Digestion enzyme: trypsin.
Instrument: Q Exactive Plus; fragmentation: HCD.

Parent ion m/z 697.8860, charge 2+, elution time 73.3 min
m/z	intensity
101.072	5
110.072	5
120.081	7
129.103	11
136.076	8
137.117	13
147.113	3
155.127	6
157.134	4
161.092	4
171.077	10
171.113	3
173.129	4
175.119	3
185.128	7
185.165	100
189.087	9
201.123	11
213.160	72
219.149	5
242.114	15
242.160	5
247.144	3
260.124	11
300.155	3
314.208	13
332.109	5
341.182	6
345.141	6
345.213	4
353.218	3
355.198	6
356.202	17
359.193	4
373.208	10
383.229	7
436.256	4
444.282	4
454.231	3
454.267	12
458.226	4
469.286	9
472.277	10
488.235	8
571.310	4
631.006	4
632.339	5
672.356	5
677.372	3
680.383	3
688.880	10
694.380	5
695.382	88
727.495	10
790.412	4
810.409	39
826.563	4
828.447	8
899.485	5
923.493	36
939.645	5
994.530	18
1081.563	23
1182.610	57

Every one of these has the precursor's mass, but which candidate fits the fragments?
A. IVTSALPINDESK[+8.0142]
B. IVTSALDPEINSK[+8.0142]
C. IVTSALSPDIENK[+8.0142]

B: IVTSALDPEINSK[+8.0142].

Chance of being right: 0.99
Ion assignments:
- 137.117: y1-H2O+
- 155.127: y1+
- 157.134: int AL-CO
- 161.092: int TS-CO
- 171.077: int TS-H2O
- 173.129: int VT-CO
- 185.128: int AL
- 185.165: a2+
- 189.087: int TS
- 201.123: int VT
- 213.160: b2+
- 242.114: int TSA-H2O
- 242.160: y2+
- 260.124: int TSA
- 300.155: int ALD
- 314.208: b3+
- 356.202: y3+
- 359.193: int VTSA
- 373.208: int TSAL
- 383.229: b4-H2O+
- 444.282: a5+
- 454.231: int PEIN
- 454.267: b5-H2O+
- 469.286: y4+
- 472.277: b5+
- 632.339: y12-H2O++
- 677.372: y6-H2O+
- 688.880: precursor-H2O++
- 695.382: y6+
- 810.409: y7+
- 923.493: y8+
- 994.530: y9+
- 1081.563: y10+
- 1182.610: y11+